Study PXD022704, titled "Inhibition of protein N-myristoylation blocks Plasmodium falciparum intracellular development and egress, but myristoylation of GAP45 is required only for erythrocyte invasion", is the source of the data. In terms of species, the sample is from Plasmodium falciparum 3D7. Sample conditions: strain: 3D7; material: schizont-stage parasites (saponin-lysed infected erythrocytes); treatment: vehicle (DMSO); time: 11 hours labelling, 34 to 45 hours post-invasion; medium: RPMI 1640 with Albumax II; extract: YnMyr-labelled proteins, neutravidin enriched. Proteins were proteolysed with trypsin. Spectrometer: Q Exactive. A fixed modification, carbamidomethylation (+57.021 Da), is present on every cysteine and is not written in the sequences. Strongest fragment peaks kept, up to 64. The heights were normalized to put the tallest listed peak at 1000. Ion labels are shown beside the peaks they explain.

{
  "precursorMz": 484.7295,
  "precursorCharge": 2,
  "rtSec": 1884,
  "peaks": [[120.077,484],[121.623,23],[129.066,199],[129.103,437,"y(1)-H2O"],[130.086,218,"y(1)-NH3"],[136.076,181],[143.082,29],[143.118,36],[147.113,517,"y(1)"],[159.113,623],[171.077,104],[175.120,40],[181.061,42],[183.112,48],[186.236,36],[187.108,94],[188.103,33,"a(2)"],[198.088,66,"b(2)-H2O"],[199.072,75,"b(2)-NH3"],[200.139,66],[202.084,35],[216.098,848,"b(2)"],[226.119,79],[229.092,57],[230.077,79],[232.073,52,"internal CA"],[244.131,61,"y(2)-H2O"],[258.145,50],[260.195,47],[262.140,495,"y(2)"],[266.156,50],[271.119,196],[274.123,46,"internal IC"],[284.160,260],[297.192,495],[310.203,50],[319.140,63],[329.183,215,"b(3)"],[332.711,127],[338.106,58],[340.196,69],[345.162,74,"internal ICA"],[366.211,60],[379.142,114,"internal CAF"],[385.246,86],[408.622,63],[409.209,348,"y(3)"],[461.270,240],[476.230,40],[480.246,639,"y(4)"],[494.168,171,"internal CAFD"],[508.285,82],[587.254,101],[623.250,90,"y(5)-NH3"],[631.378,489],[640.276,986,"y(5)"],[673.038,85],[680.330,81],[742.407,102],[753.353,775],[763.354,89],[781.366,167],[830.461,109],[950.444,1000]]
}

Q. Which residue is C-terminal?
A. K, that is, lysine.

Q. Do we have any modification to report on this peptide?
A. No modification to report.

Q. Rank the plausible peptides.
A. TNICAFDK
Probability correct: 0.99

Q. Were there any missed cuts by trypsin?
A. No.

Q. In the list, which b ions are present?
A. b2 and b3.

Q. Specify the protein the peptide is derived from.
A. Cation transporting ATPase, putative (PF3D7_0727800, Q8IBH9), residues 915 to 922.

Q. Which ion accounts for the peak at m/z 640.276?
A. The peak at m/z 640.276 is y(5): the last 5 residues (CAFDK), charge 1+.